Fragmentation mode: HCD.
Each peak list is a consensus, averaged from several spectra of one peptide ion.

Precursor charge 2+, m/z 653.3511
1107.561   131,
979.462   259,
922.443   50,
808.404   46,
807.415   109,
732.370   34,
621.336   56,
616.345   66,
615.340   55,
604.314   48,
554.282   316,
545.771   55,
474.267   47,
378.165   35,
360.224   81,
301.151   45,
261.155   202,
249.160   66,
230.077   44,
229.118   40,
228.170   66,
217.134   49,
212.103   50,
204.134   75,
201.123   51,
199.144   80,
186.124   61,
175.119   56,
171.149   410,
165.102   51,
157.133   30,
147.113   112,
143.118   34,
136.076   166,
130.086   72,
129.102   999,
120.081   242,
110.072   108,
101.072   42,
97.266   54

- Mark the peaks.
  147.113 [y1 +K]; 204.134 [y2 +G]; 261.155 [y3 +G]; 360.224 [y4 +V]; 474.267 [y5 +N]; 621.336 [y6 +F]; 807.415 [y7 +W]; 922.443 [y8 +D]; 979.462 [y9 +G]; 1107.561 [y10 +K]; 554.282 [y10²⁺]; 199.144 [b2 +VV]; 129.102 [y1-H2O]; 130.086 [y1-NH3]; 186.124 [y2-H2O]; 604.314 [y6-NH3]; 545.771 [y10-NH3²⁺]; 171.149 [a2]; 228.170 [internal VK]; 301.151 [internal KGD]; 120.081 [imm F]

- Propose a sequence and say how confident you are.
  VVKGDWFNVGGK (very strong, 99%)